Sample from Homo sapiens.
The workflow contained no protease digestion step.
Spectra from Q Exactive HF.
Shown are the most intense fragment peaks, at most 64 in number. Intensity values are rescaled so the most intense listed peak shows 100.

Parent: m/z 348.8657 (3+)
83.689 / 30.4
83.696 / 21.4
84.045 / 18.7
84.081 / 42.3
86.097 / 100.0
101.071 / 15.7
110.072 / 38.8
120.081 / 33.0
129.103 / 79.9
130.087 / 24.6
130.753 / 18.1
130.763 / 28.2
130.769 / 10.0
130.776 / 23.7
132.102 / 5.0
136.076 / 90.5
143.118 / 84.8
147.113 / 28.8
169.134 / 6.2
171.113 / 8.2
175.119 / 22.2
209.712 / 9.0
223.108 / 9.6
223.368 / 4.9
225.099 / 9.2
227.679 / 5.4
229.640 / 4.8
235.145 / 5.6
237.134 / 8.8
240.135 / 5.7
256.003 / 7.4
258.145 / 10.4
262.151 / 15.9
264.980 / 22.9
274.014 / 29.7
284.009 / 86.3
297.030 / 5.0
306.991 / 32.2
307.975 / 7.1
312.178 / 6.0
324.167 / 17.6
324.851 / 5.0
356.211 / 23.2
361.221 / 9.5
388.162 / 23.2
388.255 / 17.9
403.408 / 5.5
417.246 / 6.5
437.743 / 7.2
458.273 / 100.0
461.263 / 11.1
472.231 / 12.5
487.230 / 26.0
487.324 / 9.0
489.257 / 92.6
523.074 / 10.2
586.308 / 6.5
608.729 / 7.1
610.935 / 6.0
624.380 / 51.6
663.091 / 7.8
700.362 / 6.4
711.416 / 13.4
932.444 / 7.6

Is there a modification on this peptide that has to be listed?
Modifications to report: none.

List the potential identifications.
AVYSHVIQK 0.99

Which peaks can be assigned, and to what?
84.05 -> Q-NH3 immonium, 84.08 -> K-NH3 immonium, 86.10 -> L/I immonium, 101.07 -> Q immonium, 110.07 -> H immonium, 129.10 -> y1-H2O+, 130.09 -> y1-NH3+, 136.08 -> Y immonium, 143.12 -> a2+, 147.11 -> y1+, 171.11 -> b2+, 258.15 -> y2-NH3+, 324.17 -> int. SHV, 356.21 -> y6++, 388.16 -> int. YSH, 388.26 -> y3+, 437.74 -> y7++, 487.23 -> int. VYSH, 487.32 -> y4+, 624.38 -> y5+, 711.42 -> y6+
Looks chimeric with: QRFGPPVSR/3 at m/z 348.53, with 175.12 -> y1+, 262.15 -> y2+, 361.22 -> y3+, 458.27 -> y4+, 489.26 -> b4+, 586.31 -> b5+